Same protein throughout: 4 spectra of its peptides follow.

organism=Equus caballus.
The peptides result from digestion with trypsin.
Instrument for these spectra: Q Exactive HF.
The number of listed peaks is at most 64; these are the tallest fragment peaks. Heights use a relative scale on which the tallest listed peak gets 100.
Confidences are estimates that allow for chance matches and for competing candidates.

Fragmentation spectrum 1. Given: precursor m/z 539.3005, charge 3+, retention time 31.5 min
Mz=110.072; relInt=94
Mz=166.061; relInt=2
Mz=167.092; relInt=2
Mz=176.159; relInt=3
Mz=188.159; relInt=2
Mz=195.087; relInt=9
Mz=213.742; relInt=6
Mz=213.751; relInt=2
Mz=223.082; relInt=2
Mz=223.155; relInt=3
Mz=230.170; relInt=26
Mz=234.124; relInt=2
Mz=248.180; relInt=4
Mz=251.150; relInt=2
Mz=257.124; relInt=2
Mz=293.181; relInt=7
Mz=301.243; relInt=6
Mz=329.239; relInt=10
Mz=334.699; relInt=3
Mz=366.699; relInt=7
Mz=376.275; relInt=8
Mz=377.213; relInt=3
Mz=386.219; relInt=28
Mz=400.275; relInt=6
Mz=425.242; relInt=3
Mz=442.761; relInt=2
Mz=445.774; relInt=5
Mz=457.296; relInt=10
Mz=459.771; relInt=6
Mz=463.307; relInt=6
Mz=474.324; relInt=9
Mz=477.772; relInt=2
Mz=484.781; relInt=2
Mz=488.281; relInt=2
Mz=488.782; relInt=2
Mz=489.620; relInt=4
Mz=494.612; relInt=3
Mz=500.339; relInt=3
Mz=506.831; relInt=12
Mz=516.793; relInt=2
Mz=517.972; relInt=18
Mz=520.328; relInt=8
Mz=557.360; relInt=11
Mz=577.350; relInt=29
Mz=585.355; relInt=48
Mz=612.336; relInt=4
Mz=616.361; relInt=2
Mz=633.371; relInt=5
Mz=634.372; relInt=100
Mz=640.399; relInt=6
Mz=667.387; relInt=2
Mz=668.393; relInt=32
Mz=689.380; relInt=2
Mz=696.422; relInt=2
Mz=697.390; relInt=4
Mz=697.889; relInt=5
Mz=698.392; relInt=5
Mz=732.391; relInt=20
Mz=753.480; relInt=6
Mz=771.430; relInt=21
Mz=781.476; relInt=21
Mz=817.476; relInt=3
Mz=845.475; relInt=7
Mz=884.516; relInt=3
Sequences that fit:
  [+229.1629]-VAGQM[+15.9949]LHGGGSK[+229.1629] (confidence 0.99)
Annotation: 634.372 = y5, 110.072 = immonium H, 585.355 = b4, 668.393 = b5-CH4SO, 577.350 = y4, 386.219 = y6(2+), 230.170 = cleaved tag, 771.430 = y6, 781.476 = b6-CH4SO, 732.391 = b5, 517.972 = prec-CH4SO(3+), 557.360 = a4, 457.296 = b3, 329.239 = b1, 195.087 = int HG, 376.275 = y1, 520.328 = y3, 845.475 = b6, 301.243 = a1, 400.275 = b2, 463.307 = y2, 223.155 = y2-H2O(2+), 377.213 = y6-H2O(2+), 817.476 = a6, 884.516 = y7, 251.150 = int LH, 167.092 = int HG-CO, 616.361 = y5-H2O, 257.124 = int AGQ, 442.761 = y7(2+)

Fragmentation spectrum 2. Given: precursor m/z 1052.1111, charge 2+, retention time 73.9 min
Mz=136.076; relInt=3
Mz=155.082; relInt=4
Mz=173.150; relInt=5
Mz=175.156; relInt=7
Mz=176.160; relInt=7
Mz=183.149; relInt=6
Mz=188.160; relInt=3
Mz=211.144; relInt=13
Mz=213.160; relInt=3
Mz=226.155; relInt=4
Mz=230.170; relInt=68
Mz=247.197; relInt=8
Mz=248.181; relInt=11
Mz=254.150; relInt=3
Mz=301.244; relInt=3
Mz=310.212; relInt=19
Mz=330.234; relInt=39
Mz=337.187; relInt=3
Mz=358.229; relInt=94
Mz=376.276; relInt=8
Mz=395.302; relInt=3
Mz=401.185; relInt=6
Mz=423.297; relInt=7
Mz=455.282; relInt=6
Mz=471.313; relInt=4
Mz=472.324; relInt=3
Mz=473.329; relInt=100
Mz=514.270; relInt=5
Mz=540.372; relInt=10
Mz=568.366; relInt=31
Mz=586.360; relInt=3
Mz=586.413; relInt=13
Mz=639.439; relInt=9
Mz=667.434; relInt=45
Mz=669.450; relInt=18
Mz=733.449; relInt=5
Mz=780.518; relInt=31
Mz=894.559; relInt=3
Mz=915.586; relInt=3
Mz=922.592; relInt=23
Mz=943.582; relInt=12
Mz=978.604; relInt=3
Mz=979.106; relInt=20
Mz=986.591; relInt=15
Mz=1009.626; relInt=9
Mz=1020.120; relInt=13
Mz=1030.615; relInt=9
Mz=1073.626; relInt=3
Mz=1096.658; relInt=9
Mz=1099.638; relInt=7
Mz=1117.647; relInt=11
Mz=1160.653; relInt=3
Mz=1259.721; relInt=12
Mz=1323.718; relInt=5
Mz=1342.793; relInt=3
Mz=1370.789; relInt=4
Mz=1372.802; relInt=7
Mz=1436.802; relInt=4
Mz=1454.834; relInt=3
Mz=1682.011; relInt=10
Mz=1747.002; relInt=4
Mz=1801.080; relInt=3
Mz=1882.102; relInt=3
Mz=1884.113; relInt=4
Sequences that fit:
  [+229.1629]-QPLVIYSSPGVM[+15.9949]LPK[+229.1629] (confidence 0.99)
Annotation: 473.329 = y2, 358.229 = b1, 230.170 = cleaved tag, 667.434 = b4, 330.234 = a1, 568.366 = b3, 780.518 = b5, 922.592 = y7-CH4SO, 310.212 = int PLV, 669.450 = y4-CH4SO, 986.591 = y7, 586.413 = y3, 1020.120 = prec-CH4SO(2+), 211.144 = int PL, 943.582 = b6, 1259.721 = y10-CH4SO, 1117.647 = b8, 1682.011 = y14-CH4SO, 540.372 = a3, 1030.615 = b7, 1009.626 = y8-CH4SO, 1096.658 = y9-CH4SO, 639.439 = a4, 376.276 = y1, 1099.638 = b8-H2O, 1372.802 = y11-CH4SO, 423.297 = int PLVI, 455.282 = b2, 183.149 = int PL-CO, 401.185 = int PGVM[+15.9949], 1323.718 = y10, 733.449 = y4, 514.270 = int PGVM[+15.9949]L, 1370.789 = b11, 155.082 = int PG, 1436.802 = y11, 1342.793 = a11, 1073.626 = y8, 136.076 = immonium Y, 586.360 = int PLVIY, 254.150 = int PGV, 915.586 = a6, 1160.653 = y9, 213.160 = int LV

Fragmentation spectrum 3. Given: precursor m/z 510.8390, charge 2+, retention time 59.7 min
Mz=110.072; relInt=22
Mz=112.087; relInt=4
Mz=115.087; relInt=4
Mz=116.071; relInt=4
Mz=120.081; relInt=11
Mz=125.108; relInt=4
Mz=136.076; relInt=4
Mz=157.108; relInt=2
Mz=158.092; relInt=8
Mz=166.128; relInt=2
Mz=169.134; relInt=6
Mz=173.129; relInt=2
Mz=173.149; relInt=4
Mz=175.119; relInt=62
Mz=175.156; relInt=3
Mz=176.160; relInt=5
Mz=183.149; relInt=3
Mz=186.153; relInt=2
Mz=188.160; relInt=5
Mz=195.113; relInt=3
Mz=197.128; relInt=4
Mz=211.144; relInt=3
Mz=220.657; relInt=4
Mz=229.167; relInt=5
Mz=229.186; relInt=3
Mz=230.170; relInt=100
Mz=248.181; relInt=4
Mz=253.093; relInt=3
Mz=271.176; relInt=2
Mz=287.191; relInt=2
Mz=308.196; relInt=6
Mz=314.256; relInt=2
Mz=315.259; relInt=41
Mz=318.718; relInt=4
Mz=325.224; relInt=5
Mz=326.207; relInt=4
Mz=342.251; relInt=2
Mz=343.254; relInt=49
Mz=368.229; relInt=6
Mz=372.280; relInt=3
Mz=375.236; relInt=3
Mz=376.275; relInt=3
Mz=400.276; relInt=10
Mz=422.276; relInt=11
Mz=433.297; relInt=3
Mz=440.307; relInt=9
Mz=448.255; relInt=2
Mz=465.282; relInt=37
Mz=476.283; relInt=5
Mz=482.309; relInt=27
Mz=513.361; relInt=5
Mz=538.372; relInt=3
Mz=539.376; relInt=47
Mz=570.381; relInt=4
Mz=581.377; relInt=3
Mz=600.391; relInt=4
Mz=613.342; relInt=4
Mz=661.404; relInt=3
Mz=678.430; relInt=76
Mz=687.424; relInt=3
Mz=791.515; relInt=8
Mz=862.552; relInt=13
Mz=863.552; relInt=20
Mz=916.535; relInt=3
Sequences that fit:
  [+229.1629]-LPVPPLR (confidence 0.98)
Annotation: 230.170 = cleaved tag, 678.430 = y6, 175.119 = y1, 343.254 = b1, 539.376 = b3, 315.259 = a1, 465.282 = y4-NH3, 482.309 = y4, 440.307 = b2, 158.092 = y1-NH3, 368.229 = y3-NH3, 169.134 = int PV-CO, 308.196 = int PPL, 112.087 = immonium R-NH3, 197.128 = int PV, 661.404 = y6-NH3, 581.377 = y5, 211.144 = int PL, 195.113 = int PP, 183.149 = int PL-CO, 271.176 = y2-NH3, 157.108 = y1-H2O
Apparently also in the isolation window: [+229.1629]-GLLSSLDHTSIR, 3+, precursor 509.96. Ions: 375.236 = y3, 400.276 = b2, 476.283 = y4, 513.361 = b3, 600.391 = b4, 613.342 = y5, 687.424 = b5

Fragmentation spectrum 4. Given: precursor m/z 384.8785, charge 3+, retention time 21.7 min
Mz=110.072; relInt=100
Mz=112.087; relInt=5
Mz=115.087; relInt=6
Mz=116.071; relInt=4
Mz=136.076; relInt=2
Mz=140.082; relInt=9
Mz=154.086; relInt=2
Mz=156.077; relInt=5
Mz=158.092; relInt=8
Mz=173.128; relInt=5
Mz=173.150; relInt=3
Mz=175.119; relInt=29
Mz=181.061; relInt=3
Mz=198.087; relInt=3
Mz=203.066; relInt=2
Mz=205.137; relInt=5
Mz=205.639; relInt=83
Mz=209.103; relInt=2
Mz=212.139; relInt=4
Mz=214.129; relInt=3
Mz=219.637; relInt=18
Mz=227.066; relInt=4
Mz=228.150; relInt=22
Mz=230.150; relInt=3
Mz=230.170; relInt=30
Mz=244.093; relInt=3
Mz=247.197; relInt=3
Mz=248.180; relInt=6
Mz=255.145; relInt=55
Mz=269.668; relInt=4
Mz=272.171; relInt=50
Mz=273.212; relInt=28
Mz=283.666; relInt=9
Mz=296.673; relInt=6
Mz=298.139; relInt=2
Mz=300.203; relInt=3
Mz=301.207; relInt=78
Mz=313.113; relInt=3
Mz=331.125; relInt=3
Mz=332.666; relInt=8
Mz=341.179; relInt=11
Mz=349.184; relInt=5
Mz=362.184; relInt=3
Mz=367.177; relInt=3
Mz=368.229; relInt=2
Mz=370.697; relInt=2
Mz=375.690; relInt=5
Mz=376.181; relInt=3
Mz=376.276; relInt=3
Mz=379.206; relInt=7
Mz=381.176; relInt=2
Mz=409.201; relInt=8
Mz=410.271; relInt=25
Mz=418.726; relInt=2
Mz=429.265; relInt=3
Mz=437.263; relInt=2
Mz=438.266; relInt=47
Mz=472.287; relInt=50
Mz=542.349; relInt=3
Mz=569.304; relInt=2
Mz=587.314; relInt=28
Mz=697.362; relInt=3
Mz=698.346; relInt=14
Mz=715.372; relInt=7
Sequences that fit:
  [+229.1629]-AHQDSLPR (confidence 0.99)
Annotation: 110.072 = immonium H, 301.207 = b1, 255.145 = y2-NH3, 472.287 = y4, 272.171 = y2, 438.266 = b2, 230.170 = cleaved tag, 175.119 = y1, 587.314 = y5, 273.212 = a1, 410.271 = a2, 219.637 = b2(2+), 698.346 = y6-NH3, 341.179 = b4(2+), 283.666 = b3(2+), 332.666 = b4-NH3(2+), 158.092 = y1-NH3, 715.372 = y6, 379.206 = prec-NH3(3+), 112.087 = immonium R-NH3, 375.690 = b5-H2O(2+), 349.184 = y6-H2O(2+), 376.181 = b5-NH3(2+), 331.125 = int QDS, 313.113 = int QDS-H2O, 244.093 = int QD, 697.362 = y6-H2O, 368.229 = y3-NH3, 203.066 = int DS, 569.304 = y5-H2O

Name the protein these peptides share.
Carnitine O-acetyltransferase (CRAT, A0A9L0RUL7).

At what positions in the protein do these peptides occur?
AHQDSLPR (30-37), LPVPPLR (38-44), QPLVIYSSPGVMLPK (112-126), VAGQMLHGGGSK (304-315).

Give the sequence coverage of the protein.
Coverage = 42/678 residues = 6%.